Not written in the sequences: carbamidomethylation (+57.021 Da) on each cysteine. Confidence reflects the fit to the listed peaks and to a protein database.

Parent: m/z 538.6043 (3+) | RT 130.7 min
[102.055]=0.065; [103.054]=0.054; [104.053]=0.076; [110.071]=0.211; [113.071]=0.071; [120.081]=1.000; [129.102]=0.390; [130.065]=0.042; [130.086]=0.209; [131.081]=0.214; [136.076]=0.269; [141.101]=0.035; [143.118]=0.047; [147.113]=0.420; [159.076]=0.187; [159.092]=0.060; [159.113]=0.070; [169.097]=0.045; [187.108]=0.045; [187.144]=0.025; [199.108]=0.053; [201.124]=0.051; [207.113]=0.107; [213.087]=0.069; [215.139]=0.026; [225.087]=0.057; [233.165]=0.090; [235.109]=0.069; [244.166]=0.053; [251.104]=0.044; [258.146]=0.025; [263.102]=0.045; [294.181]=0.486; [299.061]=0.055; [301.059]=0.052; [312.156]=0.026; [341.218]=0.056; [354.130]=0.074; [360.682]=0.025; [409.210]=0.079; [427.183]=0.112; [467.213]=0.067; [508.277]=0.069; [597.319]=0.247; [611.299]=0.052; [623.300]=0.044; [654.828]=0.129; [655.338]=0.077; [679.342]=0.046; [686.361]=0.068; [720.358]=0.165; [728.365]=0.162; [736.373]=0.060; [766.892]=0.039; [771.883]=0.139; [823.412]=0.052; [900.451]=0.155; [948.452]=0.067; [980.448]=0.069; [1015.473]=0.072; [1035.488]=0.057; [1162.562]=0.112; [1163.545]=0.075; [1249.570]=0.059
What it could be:
1. ASFDFRVAPDVDFK (near certain, 99%)
Molecular formula: C75H108N18O22
Monoisotopic mass: 1612.7886 Da
Matched intensity: 62%
Protein's organism: Homo sapiens
Measured neutral mass: 1612.791 Da
Peaks accounted for:
| m/z | ion |
|---|---|
| 120.081 | immonium F |
| 129.102 | y1-H2O |
| 130.086 | y1-NH3 |
| 131.081 | a2 |
| 141.101 | int. AP-CO |
| 147.113 | y1 |
| 159.076 | b2 |
| 169.097 | int. AP |
| 207.113 | int. SF-CO |
| 213.087 | int. PD |
| 235.109 | int. SF |
| 263.102 | int. FD |
| 294.181 | y2 |
| 312.156 | y5++ |
| 360.682 | y6++ |
| 409.210 | y3 |
| 427.183 | int. PDVD |
| 508.277 | y4 |
| 597.319 | y10++ |
| 623.300 | y5 |
| 654.828 | y11++ |
| 720.358 | y6 |
| 728.365 | y12++ |
| 771.883 | y13++ |
| 823.412 | b7 |

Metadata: The material is from Homo sapiens. The sample: method: Q Exactive, LC-MS/MS. Precursors were fragmented using HCD.